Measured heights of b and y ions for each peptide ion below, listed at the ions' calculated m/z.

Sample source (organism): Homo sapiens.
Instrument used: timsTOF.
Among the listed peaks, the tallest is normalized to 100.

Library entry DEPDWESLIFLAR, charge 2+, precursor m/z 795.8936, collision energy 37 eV
(245.077,46.95) b2
(359.240,33.33) y3
(457.157,46.02) b4
(506.309,41.31) y4
(619.393,43.65) y5
(643.236,28.64) b5
(732.477,28.64) y6
(772.278,32.40) b6
(819.509,100.00) y7
(859.310,31.93) b7
(948.551,59.62) y8
(972.395,29.57) b8
(1085.479,25.83) b9
(1134.631,34.28) y9
(1232.547,19.25) b10
(1249.658,38.04) y10
(1345.631,13.61) b11
(1346.710,47.41) y11

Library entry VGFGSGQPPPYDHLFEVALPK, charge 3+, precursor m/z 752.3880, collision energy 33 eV
(361.187,37.43) b4
(448.219,54.44) b5
(505.241,76.17) b6
(633.299,62.60) b7
(670.307,44.21) b13^2+
(714.880,76.86) y12^2+
(763.406,100.00) y13^2+
(803.466,49.66) y7
(811.932,76.17) y14^2+
(864.904,72.80) b16^2+
(904.473,72.80) y16^2+
(924.457,36.74) b10
(947.989,80.27) y17^2+
(949.957,78.22) b18^2+
(976.499,46.95) y18^2+
(1050.033,87.06) y19^2+
(1078.544,61.91) y20^2+

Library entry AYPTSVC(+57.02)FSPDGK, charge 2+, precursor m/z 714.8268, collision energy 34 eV
(416.214,87.70) y4
(503.246,39.36) y5
(520.240,100.00) b5
(619.309,68.85) b6
(650.314,43.43) y6
(779.339,61.47) b7
(810.345,76.22) y7
(909.413,41.80) y8
(996.445,73.78) y9
(1097.493,78.71) y10
(1194.546,68.02) y11

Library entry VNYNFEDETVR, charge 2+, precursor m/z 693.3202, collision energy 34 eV
(214.119,20.79) b2
(274.187,35.13) y2
(377.182,10.75) b3
(491.225,32.25) b4
(504.278,41.21) y4
(619.305,31.18) y5
(638.293,37.99) b5
(748.347,38.35) y6
(895.416,100.00) y7
(1009.458,18.64) y8
(1172.522,65.23) y9
(1286.565,19.36) y10

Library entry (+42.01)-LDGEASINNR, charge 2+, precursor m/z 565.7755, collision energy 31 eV
(271.129,47.95) b2
(289.162,42.92) y2
(328.150,22.83) b3
(403.205,34.25) y3
(457.193,45.21) b4
(516.289,36.99) y4
(603.321,63.04) y5
(674.358,100.00) y6
(728.346,53.42) b7
(803.401,19.63) y7
(842.389,20.09) b8
(860.422,24.66) y8
(975.449,42.02) y9

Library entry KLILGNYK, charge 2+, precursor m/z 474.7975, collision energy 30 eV
(242.186,11.62) b2
(310.176,6.78) y2
(355.270,17.92) b3
(424.219,14.53) y3
(468.354,9.56) b4
(481.241,21.31) y4
(525.376,9.08) b5
(594.325,51.56) y5
(639.419,6.78) b6
(707.409,100.00) y6
(802.482,9.44) b7
(820.493,15.73) y7

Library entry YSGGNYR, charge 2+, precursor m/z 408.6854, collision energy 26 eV
(251.103,10.88) b2
(338.182,9.41) y2
(452.225,9.13) y3
(479.188,5.35) b5
(509.247,6.46) y4
(566.268,65.77) y5
(653.300,100.00) y6

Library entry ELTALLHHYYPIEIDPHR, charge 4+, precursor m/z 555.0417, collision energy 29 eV
(243.134,57.08) b2
(312.178,37.84) y2
(409.231,96.04) y3
(440.238,38.43) y7^2+
(488.764,43.51) y8^2+
(524.258,100.00) y4
(539.788,62.70) b9^2+
(621.319,57.08) b10^2+
(637.342,62.16) y5
(641.387,46.34) b6
(669.846,63.28) b11^2+
(726.388,66.11) b12^2+
(766.384,71.73) y6
(778.446,19.78) b7
(788.886,53.12) y12^2+
(790.909,40.11) b13^2+
(879.468,25.98) y7
(915.505,50.29) b8
(976.521,42.94) y8
(1078.568,15.82) b9
(1241.631,19.78) b10

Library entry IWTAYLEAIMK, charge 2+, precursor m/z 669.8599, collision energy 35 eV
(300.171,100.00) b2
(391.237,32.93) y3
(401.218,93.51) b3
(462.274,26.42) y4
(591.317,40.65) y5
(635.319,45.92) b5
(704.401,19.51) y6
(867.464,28.05) y7
(877.445,11.79) b7
(938.502,27.25) y8
(948.483,28.05) b8
(1039.549,55.71) y9
(1192.607,13.01) b10
(1225.629,31.71) y10

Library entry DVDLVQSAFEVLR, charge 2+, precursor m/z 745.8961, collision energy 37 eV
(330.130,39.89) b3
(443.214,29.25) b4
(516.314,40.97) y4
(542.282,70.75) b5
(663.382,100.00) y5
(670.341,23.94) b6
(734.420,14.89) y6
(757.373,25.54) b7
(821.452,67.53) y7
(828.410,31.91) b8
(949.510,68.60) y8
(975.478,22.34) b9
(1048.579,77.64) y9
(1161.663,31.91) y10
(1276.690,25.54) y11

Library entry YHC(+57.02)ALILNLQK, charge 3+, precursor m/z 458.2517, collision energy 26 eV
(301.130,29.15) b2
(388.255,31.13) y3
(456.797,15.89) y8^2+
(461.160,38.40) b3
(502.298,100.00) y4
(532.197,49.66) b4
(615.382,81.45) y5
(645.281,19.20) b5
(728.466,31.13) y6
(758.365,26.49) b6
(871.449,50.34) b7
(985.492,25.17) b8

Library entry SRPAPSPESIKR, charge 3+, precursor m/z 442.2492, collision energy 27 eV
(244.140,23.54) b2
(255.145,46.75) b5^2+
(298.661,36.84) b6^2+
(303.214,17.96) y2
(341.193,18.26) b3
(365.216,85.74) y6^2+
(412.230,83.59) b4
(416.298,23.22) y3
(455.225,38.70) b9^2+
(503.330,73.97) y4
(509.283,14.25) b5
(541.304,13.00) y10^2+
(596.315,79.59) b6
(632.373,66.55) y5
(729.425,100.00) y6
(816.457,34.06) y7
(822.410,26.00) b8
(909.442,13.00) b9
(913.510,15.78) y8
(984.547,14.86) y9

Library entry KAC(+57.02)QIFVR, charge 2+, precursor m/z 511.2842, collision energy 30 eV
(175.119,1.86) y1
(274.187,5.01) y2
(360.170,7.28) b3
(421.256,22.55) y3
(488.229,1.60) b4
(534.340,20.80) y4
(601.313,5.48) b5
(662.398,35.99) y5
(748.381,7.56) b6
(822.429,67.29) y6
(847.449,3.75) b7
(893.466,100.00) y7

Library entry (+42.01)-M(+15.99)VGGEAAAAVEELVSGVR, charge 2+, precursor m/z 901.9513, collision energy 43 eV
(289.122,55.08) b2
(346.143,35.64) b3
(403.165,33.79) b4
(418.241,24.07) y4
(517.309,45.36) y5
(532.207,100.00) b5
(603.244,41.67) b6
(630.393,33.33) y6
(674.281,15.28) b7
(745.319,32.86) b8
(759.436,40.28) y7
(816.356,47.68) b9
(888.479,39.82) y8
(915.424,37.50) b10
(987.547,40.28) y9
(1044.467,18.05) b11
(1058.584,26.86) y10
(1129.621,32.86) y11
(1200.658,23.61) y12
(1271.695,18.98) y13
(1286.593,27.32) b13
(1514.781,17.13) y16